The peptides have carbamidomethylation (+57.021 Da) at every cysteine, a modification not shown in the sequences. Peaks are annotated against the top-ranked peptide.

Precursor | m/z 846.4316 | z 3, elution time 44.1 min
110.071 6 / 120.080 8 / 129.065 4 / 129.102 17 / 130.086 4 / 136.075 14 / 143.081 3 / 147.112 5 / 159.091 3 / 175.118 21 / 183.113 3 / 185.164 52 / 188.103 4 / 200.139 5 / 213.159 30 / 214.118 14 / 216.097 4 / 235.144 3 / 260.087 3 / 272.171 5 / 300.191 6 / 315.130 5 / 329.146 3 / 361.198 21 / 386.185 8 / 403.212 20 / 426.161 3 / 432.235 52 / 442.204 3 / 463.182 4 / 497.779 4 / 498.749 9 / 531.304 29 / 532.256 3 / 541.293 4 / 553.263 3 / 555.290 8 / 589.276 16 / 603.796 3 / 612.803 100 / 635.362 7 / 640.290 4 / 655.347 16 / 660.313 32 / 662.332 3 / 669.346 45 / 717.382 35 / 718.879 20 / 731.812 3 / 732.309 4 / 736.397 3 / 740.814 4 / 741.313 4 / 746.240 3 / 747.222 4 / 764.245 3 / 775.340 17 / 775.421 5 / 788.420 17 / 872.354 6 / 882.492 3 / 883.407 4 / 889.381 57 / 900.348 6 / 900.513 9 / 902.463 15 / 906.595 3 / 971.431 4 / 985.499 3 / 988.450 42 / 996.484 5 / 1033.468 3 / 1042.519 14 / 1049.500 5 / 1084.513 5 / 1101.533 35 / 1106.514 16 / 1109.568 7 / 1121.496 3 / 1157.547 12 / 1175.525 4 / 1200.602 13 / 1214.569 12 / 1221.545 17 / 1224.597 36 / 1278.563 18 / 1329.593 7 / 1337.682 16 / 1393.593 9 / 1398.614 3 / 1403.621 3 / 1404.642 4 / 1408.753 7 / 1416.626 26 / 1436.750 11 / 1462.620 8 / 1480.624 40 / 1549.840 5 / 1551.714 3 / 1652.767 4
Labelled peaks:
175.118  y1 +R
403.212  y3 +PM
532.256  y4 +E
589.276  y5 +G
660.313  y6 +A
775.340  y7 +D
889.381  y8 +N
988.450  y9 +V
1101.533  y10 +L
1200.602  y11 +V
635.362  b5
497.779  b8(2+) +PYV
1109.568  b9 +D
555.290  b9(2+)
1224.597  b10 +D
612.803  b10(2+)
1337.682  b11 +I
669.346  b11(2+)
1436.750  b12 +V
718.879  b12(2+)
1549.840  b13 +L
775.421  b13(2+)
386.185  y3-NH3
872.354  y8-NH3
971.431  y9-NH3
1084.513  y10-NH3
603.796  b10-H2O(2+)
1408.753  a12
129.065  internal AG
185.164  internal IV-CO
213.159  internal IV
214.118  internal VN
329.146  internal VND
110.071  imm(H)
136.075  imm(Y)
Matches:
  IDLHRPYVDDIVLVNDAGEPMR (prob. 99%)
Modified residues: none; Molecular formula: C111H177N31O35S; Monoisotopic mass: 2536.2744 Da; Error: -0.6 ppm; Matched intensity: 54%; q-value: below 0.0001; Precursor neutral mass: 2536.273 Da; Stretches of unproven order: I1-R5, P6-V8, P20-M21

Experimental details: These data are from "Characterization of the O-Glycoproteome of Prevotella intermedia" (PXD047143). The sample was sourced from Prevotella intermedia ATCC 25611 = DSM 20706. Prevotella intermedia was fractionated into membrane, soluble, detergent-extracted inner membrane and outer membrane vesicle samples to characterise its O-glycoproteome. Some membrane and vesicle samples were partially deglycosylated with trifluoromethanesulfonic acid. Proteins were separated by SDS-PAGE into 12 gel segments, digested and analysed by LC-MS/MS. Experimental condition: strain: ATCC 25611. Enzyme used for proteolysis: trypsin. The instrument was Orbitrap Fusion Lumos.